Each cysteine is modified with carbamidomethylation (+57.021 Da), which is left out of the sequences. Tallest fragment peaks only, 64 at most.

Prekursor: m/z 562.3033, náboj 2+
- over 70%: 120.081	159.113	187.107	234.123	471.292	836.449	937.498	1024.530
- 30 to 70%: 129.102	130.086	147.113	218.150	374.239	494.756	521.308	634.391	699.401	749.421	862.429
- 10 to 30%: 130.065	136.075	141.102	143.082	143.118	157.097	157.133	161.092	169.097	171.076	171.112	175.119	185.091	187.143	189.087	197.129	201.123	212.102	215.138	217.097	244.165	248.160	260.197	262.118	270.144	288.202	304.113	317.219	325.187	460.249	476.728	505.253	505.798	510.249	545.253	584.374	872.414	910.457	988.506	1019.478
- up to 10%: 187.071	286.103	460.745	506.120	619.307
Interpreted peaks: 120.081 Imm-F, 129.102 y1-18, 130.086 y1-17, 143.118 internal VA-28, 147.113 y1, 157.097 internal GV, 159.113 a2, 161.092 internal ST-28, 169.097 b2-18, 171.076 internal ST-18, 171.112 internal VA, 187.107 b2, 189.087 internal ST, 201.123 y2-17, 218.150 y2, 270.144 b3-18, 286.103 internal TSD-18, 304.113 internal TSD, 317.219 y3, 374.239 y4, 460.249 y9-18(2+), 521.308 y5, 634.391 y6, 749.421 y7, 836.449 y8, 937.498 y9, 1024.530 y10
Matches: {"VSTSDIFGVAK": "secure"}
Elemental formula: C50H82N12O17 | Monoisotopic mass: 1122.5921 Da | Bond coverage: 10 of 10 | Measured neutral mass: 1122.592 Da

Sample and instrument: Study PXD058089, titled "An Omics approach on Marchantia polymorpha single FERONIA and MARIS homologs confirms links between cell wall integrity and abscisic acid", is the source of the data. The sample is from Marchantia polymorpha. Sample details: run type: fraction series; material: thallus with rhizoids; pooled conditions: Tak-1, Tak-2, Mpfer-1, Mpmri-1; extract: strong cation exchange fractionation; fraction: SCX fraction 5. Enzyme: trypsin. Instrument and fragmentation method: Q Exactive Plus, HCD.